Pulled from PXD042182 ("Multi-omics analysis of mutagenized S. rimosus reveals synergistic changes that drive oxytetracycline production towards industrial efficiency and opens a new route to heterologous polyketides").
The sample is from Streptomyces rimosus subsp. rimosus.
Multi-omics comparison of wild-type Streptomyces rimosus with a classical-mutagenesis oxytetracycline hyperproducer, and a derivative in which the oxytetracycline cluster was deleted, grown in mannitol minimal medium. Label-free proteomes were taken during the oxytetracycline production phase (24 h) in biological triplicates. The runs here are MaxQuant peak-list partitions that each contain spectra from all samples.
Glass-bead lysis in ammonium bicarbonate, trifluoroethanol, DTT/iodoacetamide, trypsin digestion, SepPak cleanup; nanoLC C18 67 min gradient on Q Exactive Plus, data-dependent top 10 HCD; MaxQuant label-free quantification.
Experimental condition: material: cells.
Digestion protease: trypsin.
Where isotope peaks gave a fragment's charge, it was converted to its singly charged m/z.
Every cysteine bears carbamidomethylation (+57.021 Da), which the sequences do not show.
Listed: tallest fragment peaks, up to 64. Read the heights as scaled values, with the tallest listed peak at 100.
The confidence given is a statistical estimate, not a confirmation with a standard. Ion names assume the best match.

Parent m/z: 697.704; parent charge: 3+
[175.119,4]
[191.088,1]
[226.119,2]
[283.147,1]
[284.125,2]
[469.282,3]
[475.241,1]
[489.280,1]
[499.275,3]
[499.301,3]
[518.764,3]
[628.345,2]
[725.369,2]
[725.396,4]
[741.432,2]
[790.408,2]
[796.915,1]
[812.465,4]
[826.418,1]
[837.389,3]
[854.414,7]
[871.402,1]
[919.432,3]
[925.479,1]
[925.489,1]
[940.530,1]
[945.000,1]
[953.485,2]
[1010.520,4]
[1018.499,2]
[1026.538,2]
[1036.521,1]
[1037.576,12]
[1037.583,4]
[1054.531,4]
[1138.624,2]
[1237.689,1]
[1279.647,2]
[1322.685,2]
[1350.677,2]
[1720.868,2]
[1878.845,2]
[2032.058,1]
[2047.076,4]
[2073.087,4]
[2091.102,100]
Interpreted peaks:
175.119	y1 +R
499.301	y5
628.345	y6 +E
741.432	y7 +L
812.465	y8 +A
940.530	y9 +Q
1037.576	y10 +P
1138.624	y11 +T
1237.689	y12 +V
499.275	b4
725.369	b6 +PE
854.414	b7 +E
953.485	b8 +V
1054.531	b9 +T
1279.647	b11 +PQ
1350.677	b12 +A
796.915	b14++ +LE
1720.868	b16 +AG
837.389	b7-NH3
1036.521	b9-H2O
518.764	b9-H2O++
826.418	a7
925.489	a8
1026.538	a9
1322.685	a12
2091.102	precursor
226.119	internal AGP
284.125	internal GEP
Candidate peptides:
1) RRGEPEEVTPQALEAGPVR 99%
Modifications: none
Formula: C88H147N29O30
Theoretical neutral mass: 2090.0869 Da
Intensity explained: 81%
Cleavages seen: 12 of 18
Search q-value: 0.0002
From protein: Sensory transduction protein RegX3 (regX1, A0ABY3Z1A2)
Species: Streptomyces rimosus
Observed mass: 2090.090 Da